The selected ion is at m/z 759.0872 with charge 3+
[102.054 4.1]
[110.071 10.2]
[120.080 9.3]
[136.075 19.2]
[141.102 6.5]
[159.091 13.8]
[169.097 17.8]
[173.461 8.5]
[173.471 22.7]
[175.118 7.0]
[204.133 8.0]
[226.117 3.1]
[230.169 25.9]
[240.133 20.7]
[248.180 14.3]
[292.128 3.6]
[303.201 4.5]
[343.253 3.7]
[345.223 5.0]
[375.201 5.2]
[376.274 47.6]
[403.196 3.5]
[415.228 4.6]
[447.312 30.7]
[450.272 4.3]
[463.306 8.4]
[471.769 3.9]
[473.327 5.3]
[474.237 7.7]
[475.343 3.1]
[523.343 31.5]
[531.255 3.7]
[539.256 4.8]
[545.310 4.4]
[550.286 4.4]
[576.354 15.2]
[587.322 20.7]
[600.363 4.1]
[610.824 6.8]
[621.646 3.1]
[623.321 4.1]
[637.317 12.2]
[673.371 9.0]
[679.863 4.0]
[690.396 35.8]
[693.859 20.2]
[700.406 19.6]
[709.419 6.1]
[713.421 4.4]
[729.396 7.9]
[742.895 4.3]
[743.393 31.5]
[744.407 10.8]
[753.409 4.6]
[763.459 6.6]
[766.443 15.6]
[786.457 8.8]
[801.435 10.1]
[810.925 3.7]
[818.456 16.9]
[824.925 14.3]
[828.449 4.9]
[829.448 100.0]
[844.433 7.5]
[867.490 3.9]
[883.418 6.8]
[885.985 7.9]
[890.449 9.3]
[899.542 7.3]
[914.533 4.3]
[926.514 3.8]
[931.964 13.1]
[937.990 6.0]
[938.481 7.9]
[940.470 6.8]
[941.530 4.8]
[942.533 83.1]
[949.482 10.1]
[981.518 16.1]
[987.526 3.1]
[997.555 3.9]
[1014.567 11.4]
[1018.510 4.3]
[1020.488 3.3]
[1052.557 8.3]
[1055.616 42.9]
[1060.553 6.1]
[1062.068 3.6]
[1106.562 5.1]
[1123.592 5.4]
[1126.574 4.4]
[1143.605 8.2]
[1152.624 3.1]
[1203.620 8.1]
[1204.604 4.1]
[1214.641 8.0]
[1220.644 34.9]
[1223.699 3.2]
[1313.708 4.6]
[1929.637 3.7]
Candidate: [+229.1629]-DEIIEIIPAAYQNEAK[+229.1629] (99%)
Modified residues: a TMT 6/10/11-plex tag on the N-terminus and a TMT 6/10/11-plex tag on K16
Molecular formula: C97[13C]8H169N21[15N]2O32
Calculated monoisotopic mass: 2274.2513 Da
Precursor mass error: -5.1 ppm
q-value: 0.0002
Source protein: 6-phosphofructo-2-kinase/fructose-2, 6-bisphosphatase-like protein (CTHT_0028610, G0S7S1)
Protein's organism: Chaetomium thermophilum
What each peak is:
376.274  y1
447.312  y2
576.354  y3
690.396  y4
818.456  y5
981.518  y6
1052.557  y7
1123.592  y8
1220.644  y9
610.824  y9²⁺
474.237  b2
587.322  b3
700.406  b4
829.448  b5
942.533  b6
1055.616  b7
1223.699  b9
673.371  y4-NH3
801.435  y5-NH3
1106.562  y8-NH3
1203.620  y9-NH3
914.533  a6
753.409  p-NH3³⁺
141.102  internal PA-CO
169.097  internal PA
240.133  internal PAA
292.128  internal YQ
403.196  internal PAAY
531.255  internal PAAYQ
102.054  E immonium
136.075  Y immonium
230.169  cleaved tag

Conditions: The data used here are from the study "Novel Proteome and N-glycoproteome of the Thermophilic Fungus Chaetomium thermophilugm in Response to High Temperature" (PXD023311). The sample derives from Thermochaetoides thermophila. Recorded for this sample: strain: CGMCC 3.17990; material: mycelium; medium: CCM medium; time: 3 days growth; temperature: 30, 50 and 55 °C mixed in one TMT set; fraction: 10. The digestion used trypsin. Tandem mass spectra were obtained on Q Exactive Plus by means of HCD fragmentation.